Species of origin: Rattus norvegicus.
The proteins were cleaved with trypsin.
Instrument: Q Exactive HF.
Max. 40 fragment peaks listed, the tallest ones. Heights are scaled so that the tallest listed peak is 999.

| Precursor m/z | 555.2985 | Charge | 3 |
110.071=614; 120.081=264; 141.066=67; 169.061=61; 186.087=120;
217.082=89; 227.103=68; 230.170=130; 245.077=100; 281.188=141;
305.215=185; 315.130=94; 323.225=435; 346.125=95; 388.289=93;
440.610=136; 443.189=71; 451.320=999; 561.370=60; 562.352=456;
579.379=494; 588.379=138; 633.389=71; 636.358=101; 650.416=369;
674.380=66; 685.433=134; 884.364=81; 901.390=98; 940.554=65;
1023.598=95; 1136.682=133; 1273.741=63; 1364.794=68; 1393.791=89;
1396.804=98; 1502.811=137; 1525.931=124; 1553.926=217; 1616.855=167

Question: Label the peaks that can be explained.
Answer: {"169.061": "b2-17", "186.087": "b2", "217.082": "int(TD)", "245.077": "int(DE)", "305.215": "whole tag", "315.130": "b3", "346.125": "int(TDE)", "443.189": "b4", "451.320": "y1", "561.370": "y2-18", "562.352": "y2-17", "579.379": "y2", "633.389": "y3-17", "650.416": "y3", "884.364": "b8-17", "901.390": "b8"}

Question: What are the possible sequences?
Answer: ANEQLTDELAQK[TMTpro] (prob. 0.99)